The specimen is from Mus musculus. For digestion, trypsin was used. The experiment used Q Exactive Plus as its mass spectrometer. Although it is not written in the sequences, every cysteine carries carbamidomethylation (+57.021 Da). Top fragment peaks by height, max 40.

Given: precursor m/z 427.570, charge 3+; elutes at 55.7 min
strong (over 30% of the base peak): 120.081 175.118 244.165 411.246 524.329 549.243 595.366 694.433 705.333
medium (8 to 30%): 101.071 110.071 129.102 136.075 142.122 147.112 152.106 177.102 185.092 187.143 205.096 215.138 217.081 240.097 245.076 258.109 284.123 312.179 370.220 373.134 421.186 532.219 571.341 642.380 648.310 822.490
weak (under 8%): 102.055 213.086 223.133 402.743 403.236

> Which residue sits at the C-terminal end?
That is arginine (R).

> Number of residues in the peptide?
Residues: 11.

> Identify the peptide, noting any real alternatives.
- LTDEQVALVHR, very strong

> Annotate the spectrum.
101.07 → Q immonium
102.06 → E immonium
110.07 → H immonium
175.12 → y1+
187.14 → a2+
215.14 → b2+
312.18 → y2+
373.13 → internal DEQ
403.24 → y7-NH3++
411.25 → y3+
524.33 → y4+
595.37 → y5+
694.43 → y6+
822.49 → y7+

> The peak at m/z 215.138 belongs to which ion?
It is b2+ at m/z 215.138: the first 2 residues (LT), charge 1+.

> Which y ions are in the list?
y1, y2, y3, y4, y5, y6 and y7.

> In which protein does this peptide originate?
Ribosome biogenesis protein BOP1 (Bop1, P97452), residues 182 to 192.

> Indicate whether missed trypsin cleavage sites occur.
None present.